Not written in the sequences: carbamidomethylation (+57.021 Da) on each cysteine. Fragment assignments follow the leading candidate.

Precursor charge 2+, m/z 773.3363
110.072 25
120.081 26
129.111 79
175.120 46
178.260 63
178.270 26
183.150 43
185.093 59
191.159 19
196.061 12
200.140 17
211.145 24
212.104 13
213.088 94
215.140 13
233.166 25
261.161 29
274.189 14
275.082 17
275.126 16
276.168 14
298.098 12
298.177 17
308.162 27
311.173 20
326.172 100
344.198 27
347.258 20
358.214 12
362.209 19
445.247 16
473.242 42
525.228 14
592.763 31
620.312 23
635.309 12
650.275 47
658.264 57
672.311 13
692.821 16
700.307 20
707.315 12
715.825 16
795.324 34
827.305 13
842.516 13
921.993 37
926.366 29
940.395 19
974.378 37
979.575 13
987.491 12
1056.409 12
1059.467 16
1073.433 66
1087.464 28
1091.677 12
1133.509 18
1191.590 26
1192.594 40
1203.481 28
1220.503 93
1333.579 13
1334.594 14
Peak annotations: 658.264 is y5; 795.324 is y6; 926.366 is y7; 1073.433 is y8; 1220.503 is y9; 1333.579 is y10; 715.825 is y11^2+; 213.088 is b2; 326.172 is b3; 473.242 is b4; 620.312 is b5; 650.275 is b10^2+; 1056.409 is y8-NH3; 1203.481 is y9-NH3; 707.315 is y11-NH3^2+; 308.162 is b3-H2O; 185.093 is a2; 298.177 is a3; 445.247 is a4; 183.150 is internal-PI-CO; 211.145 is internal-PI; 233.166 is internal-IF-CO; 261.161 is internal-IF; 275.082 is internal-CN; 275.126 is internal-HH; 298.098 is internal-HC; 358.214 is internal-PIF; 525.228 is internal-HCNI; 110.072 is imm. H; 120.081 is imm. F
ID: DPIFFMHHCNID
Probability: 0.99
PTMs: only the fixed ones; Bond coverage: 8 of 11; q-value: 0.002; From protein: Monophenol monooxygenase protein (RHE_PD00076, Q8KIL0); Position in protein: 341-352; Organism: Rhizobium etli; Precursor neutral mass: 1544.658 Da; Order not fixed by the main ion series: H8-N10, I11-D12

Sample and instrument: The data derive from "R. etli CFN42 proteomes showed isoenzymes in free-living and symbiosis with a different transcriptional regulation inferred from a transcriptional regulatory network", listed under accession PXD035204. The sample is from Rhizobium etli CFN 42. Protease used: trypsin. Instrument used: LTQ. Fragmentation used: HCD.